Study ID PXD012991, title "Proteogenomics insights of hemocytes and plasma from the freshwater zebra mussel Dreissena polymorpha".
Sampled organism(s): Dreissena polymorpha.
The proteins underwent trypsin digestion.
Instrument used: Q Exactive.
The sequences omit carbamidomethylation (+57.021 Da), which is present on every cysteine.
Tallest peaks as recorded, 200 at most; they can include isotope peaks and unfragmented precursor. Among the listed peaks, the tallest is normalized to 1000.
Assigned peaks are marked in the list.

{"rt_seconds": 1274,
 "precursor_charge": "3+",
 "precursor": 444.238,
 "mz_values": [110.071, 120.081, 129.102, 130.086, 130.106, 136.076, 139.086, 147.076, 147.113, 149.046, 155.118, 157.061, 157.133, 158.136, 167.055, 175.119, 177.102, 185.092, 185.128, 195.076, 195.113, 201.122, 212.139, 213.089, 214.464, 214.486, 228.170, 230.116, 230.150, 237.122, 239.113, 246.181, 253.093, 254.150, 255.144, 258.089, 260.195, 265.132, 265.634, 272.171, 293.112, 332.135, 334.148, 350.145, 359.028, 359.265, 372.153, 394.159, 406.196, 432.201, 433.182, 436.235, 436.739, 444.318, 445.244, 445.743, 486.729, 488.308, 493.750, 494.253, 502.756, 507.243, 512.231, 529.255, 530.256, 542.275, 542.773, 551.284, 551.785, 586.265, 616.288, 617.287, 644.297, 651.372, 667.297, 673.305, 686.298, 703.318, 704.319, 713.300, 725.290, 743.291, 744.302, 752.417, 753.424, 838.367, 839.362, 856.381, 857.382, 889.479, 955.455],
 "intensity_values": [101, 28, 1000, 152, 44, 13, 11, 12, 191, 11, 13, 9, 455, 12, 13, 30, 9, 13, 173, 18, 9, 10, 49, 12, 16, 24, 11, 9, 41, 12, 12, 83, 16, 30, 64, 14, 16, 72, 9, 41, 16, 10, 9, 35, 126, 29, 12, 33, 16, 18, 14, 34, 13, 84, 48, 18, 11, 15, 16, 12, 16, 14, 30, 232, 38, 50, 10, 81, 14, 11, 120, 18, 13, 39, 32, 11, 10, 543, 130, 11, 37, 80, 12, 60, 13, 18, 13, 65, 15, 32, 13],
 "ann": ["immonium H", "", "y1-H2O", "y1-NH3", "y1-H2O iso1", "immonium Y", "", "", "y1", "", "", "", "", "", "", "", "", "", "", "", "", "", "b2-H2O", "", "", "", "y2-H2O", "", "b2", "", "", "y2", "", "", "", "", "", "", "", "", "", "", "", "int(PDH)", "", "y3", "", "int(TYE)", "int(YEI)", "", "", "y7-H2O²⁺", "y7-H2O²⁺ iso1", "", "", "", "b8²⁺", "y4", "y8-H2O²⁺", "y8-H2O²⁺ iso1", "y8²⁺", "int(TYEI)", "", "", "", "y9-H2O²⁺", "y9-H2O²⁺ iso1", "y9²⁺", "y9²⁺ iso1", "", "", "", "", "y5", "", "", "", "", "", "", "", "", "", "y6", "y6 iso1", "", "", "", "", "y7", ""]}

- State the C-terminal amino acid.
  Residue: lysine (K).

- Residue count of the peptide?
  Number of residues: 11.

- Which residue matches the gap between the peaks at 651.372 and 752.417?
  Gap: 101.045 | Match: threonine (T) | Residue mass: 101.048

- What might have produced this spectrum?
  - TKPDHTYEIVK (firm)

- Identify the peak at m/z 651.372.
  That's y5 at m/z 651.372, in other words the last 5 residues (YEIVK), charge 1+.